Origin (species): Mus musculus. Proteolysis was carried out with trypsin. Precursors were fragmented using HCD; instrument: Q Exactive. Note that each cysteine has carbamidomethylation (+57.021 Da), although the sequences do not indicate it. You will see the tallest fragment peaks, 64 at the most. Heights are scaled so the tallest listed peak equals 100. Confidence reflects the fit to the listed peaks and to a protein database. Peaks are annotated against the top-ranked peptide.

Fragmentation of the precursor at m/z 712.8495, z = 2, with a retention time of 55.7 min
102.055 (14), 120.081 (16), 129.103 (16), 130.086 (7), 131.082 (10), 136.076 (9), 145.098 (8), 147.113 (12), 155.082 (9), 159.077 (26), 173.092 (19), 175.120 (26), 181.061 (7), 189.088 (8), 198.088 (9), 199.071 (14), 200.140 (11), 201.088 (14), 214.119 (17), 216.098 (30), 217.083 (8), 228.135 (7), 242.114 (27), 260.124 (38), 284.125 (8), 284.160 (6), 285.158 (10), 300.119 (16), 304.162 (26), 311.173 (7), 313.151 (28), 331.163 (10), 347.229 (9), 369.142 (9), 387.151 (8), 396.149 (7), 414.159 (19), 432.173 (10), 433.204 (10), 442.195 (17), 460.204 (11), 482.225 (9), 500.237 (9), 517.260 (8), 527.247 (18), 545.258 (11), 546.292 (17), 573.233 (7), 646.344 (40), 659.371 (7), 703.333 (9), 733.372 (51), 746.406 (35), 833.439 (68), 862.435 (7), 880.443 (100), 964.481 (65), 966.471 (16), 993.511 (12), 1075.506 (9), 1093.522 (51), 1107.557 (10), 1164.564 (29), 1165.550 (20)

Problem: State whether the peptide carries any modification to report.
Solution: No, none.

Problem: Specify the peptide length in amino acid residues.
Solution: Number of residues: 13.

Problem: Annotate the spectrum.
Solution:
147.113 → y_1 +K
347.229 → y_3 +SL
646.344 → y_6 +PSD
733.372 → y_7 +S
880.443 → y_8 +F
1107.557 → y_10 +NI
217.083 → b_2 +ES
432.173 → b_4 +TN
545.258 → b_5 +I
129.103 → y_1-H2O
130.086 → y_1-NH3
862.435 → y_8-H2O
199.071 → b_2-H2O
300.119 → b_3-H2O
414.159 → b_4-H2O
527.247 → b_5-H2O
102.055 → a_1
189.088 → a_2
517.260 → a_5
387.151 → int(SPSD)
500.237 → int(PSDSL)
120.081 → Imm-F

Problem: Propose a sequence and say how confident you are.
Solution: ESTNIFSPSDSLK, 99%
Likely also present: TGTAEMSSILEER (2+, m/z 712.34): b_2 159.077, y_1 175.120, b_3 260.124, y_2 304.162, b_4 331.163, y_3 433.204, b_5 460.204, y_4 546.292, y_5 659.371, y_6 746.406, y_7 833.439, y_8 964.481, y_9 1093.522, y_10 1164.564